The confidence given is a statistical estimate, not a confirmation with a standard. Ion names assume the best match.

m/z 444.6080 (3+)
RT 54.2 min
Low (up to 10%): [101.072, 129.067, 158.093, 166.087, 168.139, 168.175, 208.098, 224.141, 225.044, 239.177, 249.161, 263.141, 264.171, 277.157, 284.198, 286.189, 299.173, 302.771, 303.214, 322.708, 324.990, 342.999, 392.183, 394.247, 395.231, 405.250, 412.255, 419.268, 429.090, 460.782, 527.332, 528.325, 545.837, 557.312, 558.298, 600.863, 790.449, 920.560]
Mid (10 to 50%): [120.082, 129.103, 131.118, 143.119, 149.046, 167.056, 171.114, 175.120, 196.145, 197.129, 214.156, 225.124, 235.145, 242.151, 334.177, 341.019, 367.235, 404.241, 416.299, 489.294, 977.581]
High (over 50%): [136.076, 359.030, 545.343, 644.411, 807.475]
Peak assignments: y1 at 175.120 | y2 at 303.214 | y3 at 416.299 | y4 at 545.343 | y5 at 644.411 | y5^2 at 322.708 | y6 at 807.475 | y6^2 at 404.241 | y7 at 920.560 | y7^2 at 460.782 | y8 at 977.581 | y8^2 at 489.294 | y9^2 at 545.837 | b2 at 242.151 | b4 at 412.255 | y1-17 at 158.093 | y2-17 at 286.189 | y4-18 at 527.332 | y4-18^2 at 264.171 | y6-17 at 790.449 | y10-18^2 at 600.863 | b2-18 at 224.141 | b2-17 at 225.124 | b4-18 at 394.247 | b4-17 at 395.231 | a2 at 214.156 | internal IG-28 at 143.119 | internal IG at 171.114 | internal YV-28 at 235.145 | internal IY-28 at 249.161 | internal YV at 263.141 | internal IY at 277.157 | internal IGI at 284.198 | internal QIG at 299.173 | internal GIY at 334.177 | internal YVE at 392.183 | imm. Q at 101.072 | imm. Y at 136.076
Call: IQIGIYVEIKR (prob. 0.99)
Mods: none
Calculated mass: 1330.7973 Da
Mass error: +3.7 ppm
Bonds covered: 9 of 10
Neutral mass: 1330.802 Da
Residues whose order the peaks leave open: I1-Q2

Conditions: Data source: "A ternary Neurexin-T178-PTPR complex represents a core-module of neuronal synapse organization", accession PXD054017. Species listed for the study: Mus musculus and Rattus norvegicus. Proteins were cut into peptides with trypsin. The fragments were produced by HCD.